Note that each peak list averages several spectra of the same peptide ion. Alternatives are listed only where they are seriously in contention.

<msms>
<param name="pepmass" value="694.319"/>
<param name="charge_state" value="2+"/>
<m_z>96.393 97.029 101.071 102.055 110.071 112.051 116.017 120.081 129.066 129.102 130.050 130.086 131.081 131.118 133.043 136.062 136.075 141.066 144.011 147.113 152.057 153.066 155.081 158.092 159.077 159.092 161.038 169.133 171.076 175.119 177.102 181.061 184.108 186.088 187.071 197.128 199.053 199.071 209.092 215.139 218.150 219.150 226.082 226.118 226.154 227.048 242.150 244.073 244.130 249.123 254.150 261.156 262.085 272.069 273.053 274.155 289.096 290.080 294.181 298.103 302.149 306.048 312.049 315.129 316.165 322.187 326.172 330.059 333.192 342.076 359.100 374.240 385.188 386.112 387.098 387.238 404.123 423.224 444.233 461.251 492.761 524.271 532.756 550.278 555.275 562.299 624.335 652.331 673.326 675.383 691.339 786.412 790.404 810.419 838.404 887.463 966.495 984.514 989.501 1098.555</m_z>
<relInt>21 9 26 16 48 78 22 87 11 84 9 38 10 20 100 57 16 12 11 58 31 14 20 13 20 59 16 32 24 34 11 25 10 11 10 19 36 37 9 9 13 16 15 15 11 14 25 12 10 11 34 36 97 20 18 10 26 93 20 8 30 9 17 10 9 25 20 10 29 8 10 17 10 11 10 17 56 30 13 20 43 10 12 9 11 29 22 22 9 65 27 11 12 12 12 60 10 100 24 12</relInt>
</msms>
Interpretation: C[Carbamidomethyl]ENPPVETGAWK
Probability: 0.99
Other possibilities: none close
Modifications: carbamidomethylation on C1 | Elemental formula: C60H90N16O20S | Calculated monoisotopic mass: 1386.6238 Da | Share of listed intensity explained: 43% | Cleavages seen: 9 of 11 | Order not shown by the fragments: C1-E2, G9-A10
What each peak is: 102.055 is immonium E, 129.102 is y1-H2O+, 130.086 is y1-NH3+, 133.043 is a1+, 147.113 is y1+, 159.092 is immonium W, 262.085 is a2+, 272.069 is b2-H2O+, 290.080 is b2+, 294.181 is int(PPV), 316.165 is y2-NH3+, 326.172 is int(PVE), 333.192 is y2+, 386.112 is b3-H2O+, 387.098 is b3-NH3+, 404.123 is b3+, 423.224 is int(PPVE), 444.233 is y8++, 461.251 is y4+, 492.761 is y9++, 524.271 is int(PPVET), 555.275 is int(PVETGA), 562.299 is y5+, 673.326 is y6-H2O+, 691.339 is y6+, 790.404 is y7+, 887.463 is y8+, 966.495 is y9-H2O+, 984.514 is y9+, 1098.555 is y10+

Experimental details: Taxon: Escherichia coli. Fragmentation was done with HCD.